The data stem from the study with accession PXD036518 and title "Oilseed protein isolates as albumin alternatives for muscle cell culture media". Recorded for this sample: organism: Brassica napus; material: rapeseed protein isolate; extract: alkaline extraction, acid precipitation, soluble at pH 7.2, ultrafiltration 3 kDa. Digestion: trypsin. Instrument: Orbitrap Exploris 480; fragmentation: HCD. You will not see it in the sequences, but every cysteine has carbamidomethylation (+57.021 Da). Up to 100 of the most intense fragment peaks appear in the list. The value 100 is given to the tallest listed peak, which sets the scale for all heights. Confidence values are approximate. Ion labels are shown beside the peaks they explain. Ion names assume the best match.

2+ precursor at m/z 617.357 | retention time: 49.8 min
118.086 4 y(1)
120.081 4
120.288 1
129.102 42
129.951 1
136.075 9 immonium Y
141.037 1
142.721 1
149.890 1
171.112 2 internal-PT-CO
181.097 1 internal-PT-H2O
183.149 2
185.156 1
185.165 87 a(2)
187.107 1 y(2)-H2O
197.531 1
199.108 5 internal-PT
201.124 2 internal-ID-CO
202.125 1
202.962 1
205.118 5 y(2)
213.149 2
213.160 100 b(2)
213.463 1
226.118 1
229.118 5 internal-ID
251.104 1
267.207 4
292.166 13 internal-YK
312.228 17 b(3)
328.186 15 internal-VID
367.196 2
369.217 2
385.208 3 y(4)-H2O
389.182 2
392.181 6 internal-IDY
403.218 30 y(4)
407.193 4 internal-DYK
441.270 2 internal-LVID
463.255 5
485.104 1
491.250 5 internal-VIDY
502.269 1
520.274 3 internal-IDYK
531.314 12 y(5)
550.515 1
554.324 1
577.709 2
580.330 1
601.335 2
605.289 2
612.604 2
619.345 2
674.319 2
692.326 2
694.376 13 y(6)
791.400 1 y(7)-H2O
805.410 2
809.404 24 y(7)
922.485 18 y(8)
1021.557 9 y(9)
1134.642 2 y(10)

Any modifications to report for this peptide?
No modification to report.

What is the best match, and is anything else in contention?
{"VLVIDYKPTSV": 0.99}

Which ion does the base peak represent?
At m/z 213.160: b(2), corresponding to the first 2 residues (VL), charge 1+.

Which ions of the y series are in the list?
y1, y2, y4, y5, y6, y7, y8, y9 and y10.

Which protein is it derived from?
Stress-response A/B barrel domain-containing protein (HID58_043873, A0ABQ8BHT2, Brassica napus), residues 175 to 185; the same sequence is also encoded elsewhere (other genes: 6).

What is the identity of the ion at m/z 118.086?
The ion observed at m/z 118.086 is y(1). It represents the last residue (V), charge 1+.